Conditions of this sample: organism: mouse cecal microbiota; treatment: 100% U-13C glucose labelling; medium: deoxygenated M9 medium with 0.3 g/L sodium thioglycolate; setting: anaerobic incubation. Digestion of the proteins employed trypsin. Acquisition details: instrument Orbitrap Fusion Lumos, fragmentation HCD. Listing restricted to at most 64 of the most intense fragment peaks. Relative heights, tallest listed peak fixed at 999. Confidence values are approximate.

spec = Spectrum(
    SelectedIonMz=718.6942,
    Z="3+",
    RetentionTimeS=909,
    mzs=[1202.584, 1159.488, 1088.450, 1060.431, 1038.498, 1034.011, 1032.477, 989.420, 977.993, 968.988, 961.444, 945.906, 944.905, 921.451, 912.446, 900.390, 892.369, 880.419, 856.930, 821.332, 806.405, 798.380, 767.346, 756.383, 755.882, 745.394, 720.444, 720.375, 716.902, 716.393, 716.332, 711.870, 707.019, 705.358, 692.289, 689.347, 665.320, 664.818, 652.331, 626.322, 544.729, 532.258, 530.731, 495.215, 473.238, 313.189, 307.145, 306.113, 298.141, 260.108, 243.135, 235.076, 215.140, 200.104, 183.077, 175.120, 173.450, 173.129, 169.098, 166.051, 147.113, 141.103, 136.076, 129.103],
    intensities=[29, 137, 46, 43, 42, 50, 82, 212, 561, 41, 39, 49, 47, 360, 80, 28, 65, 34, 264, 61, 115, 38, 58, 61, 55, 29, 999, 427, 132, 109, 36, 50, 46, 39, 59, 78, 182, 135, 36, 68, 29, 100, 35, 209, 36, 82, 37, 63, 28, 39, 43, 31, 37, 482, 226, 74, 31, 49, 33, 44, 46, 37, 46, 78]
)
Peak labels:
mz,ion
175.120,y1 +R
705.358,y11++
755.882,y12++ +T
806.405,y13++ +T
856.930,y14++ +T
921.451,y15++ +E
977.993,y16++ +I
652.331,y16+++
200.104,b2 +AQ
313.189,b3 +I
912.446,y15-H2O++
968.988,y16-H2O++
183.077,b2-NH3
626.322,b6-H2O
136.076,Imm-Y
756.383,y12++ 13C
Candidate peptides: {"AQIETTTSNYDKEKLQER": "probable, 90%"}
PTMs: none
Elemental formula: C90H148N26O35
Error: +0.3 ppm
Cleavages seen: 7 of 17
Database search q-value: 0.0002